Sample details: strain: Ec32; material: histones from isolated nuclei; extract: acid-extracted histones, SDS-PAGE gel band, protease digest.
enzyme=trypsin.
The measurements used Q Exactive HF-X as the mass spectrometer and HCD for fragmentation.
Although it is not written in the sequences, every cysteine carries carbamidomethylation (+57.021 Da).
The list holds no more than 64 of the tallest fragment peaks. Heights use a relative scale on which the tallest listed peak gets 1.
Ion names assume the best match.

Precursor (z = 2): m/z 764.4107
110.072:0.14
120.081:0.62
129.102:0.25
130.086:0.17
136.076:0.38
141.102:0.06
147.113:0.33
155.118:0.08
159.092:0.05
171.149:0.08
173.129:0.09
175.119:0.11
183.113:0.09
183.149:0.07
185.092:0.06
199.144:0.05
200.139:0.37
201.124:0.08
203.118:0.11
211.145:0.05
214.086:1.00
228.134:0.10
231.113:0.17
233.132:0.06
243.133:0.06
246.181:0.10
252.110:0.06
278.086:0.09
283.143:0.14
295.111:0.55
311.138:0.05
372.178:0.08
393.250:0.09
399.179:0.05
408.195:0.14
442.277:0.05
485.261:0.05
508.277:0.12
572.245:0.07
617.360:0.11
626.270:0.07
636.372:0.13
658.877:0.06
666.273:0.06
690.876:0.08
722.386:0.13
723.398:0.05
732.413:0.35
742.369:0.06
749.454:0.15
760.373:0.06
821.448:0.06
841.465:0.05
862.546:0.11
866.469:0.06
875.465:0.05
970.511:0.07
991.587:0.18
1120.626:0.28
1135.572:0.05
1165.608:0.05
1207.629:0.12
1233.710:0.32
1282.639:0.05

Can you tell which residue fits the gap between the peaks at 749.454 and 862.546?
The match is leucine or isoleucine (L/I): gap 113.092, residue mass 113.084.

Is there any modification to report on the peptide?
Reportable modification: yes; oxidation on M2.

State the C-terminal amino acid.
Lysine (K).

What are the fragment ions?
y1 +K 147.113; y2 +V 246.181; y3 +F 393.250; y4 +D 508.277; y5 +K 636.372; y6 +L 749.454; y7 +I 862.546; y8 +E 991.587; y9 +E 1120.626; y10 +I 1233.710; y10 2+ 617.360; y11 2+ +M[+15.9949] 690.876; b2 +FM[+15.9949] 295.111; b3 +I 408.195; b9 1135.572; b10 +F 1282.639; y1-H2O 129.102; y1-NH3 130.086; y11-CH4SO 2+ 658.877; b2-CH4SO 231.113; precursor-CH4SO 2+ 732.413; internal IE 243.133; internal IEE 372.178; internal IEEI 485.261; imm(F) 120.081

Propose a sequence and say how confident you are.
FM[+15.9949]IEEILKDFVK
Est. probability: 99%

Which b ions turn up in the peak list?
b2, b3, b9 and b10.

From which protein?
UDP-glucose 4-epimerase (Esi_0132_0038, D8LEL5), residues 95 to 106.

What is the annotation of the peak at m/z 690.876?
m/z 690.876 is labelled y11 2+, which refers to the last 11 residues (MIEEILKDFVK), charge 2+.